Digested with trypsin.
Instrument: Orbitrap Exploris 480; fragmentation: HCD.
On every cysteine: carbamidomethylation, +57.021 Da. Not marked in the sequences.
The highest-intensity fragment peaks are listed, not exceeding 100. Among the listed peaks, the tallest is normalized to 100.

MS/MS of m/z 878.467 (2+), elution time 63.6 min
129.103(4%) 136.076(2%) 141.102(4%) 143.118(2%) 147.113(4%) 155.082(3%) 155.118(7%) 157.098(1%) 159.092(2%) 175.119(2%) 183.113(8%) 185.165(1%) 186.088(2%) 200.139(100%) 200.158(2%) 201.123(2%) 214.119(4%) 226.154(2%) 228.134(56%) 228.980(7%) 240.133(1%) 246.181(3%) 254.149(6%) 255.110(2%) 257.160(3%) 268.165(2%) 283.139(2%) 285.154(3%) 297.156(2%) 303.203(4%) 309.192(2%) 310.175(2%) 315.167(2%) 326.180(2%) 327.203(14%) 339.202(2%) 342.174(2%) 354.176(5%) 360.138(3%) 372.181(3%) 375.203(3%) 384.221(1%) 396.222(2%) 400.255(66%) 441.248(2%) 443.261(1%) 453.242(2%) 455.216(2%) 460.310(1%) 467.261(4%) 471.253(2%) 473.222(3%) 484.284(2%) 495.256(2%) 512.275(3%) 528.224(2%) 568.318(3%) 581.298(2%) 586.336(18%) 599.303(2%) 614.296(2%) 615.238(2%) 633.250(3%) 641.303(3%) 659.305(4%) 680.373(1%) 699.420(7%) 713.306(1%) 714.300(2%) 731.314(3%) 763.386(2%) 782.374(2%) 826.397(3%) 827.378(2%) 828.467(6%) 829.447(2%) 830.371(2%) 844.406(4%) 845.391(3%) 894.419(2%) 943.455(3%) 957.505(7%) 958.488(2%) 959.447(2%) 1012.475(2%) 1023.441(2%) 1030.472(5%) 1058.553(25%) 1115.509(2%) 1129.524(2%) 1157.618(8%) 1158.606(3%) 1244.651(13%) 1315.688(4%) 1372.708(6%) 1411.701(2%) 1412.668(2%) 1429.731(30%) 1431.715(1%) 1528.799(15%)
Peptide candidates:
* NIVGGASVTEELWPGVK: 99%
Molecular formula: C79H126N20O25
Calculated monoisotopic mass: 1754.9203 Da
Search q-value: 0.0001
Measured neutral mass: 1754.919 Da
Assignments: 129.10 [y1-H2O], 147.11 [y1], 155.08 [PG internal], 157.10 [VG internal], 159.09 [immonium W], 183.11 [VT-H2O internal], 186.09 [GGA internal], 200.14 [a2], 201.12 [VT internal], 214.12 [VGG internal], 228.13 [b2], 246.18 [y2], 254.15 [PGV internal], 285.15 [VGGA internal], 303.20 [y3], 309.19 [b3-H2O], 310.18 [b3-NH3], 315.17 [GASV internal], 327.20 [b3], 360.14 [TEE internal], 384.22 [b4], 400.26 [y4], 441.25 [b5], 473.22 [TEEL internal], 495.26 [b6-NH3], 581.30 [b7-H2O], 586.34 [y5], 680.37 [b8-H2O], 699.42 [y6], 828.47 [y7], 957.51 [y8], 1058.55 [y9], 1157.62 [y10], 1244.65 [y11], 1315.69 [y12], 1372.71 [y13], 1429.73 [y14], 1528.80 [y15]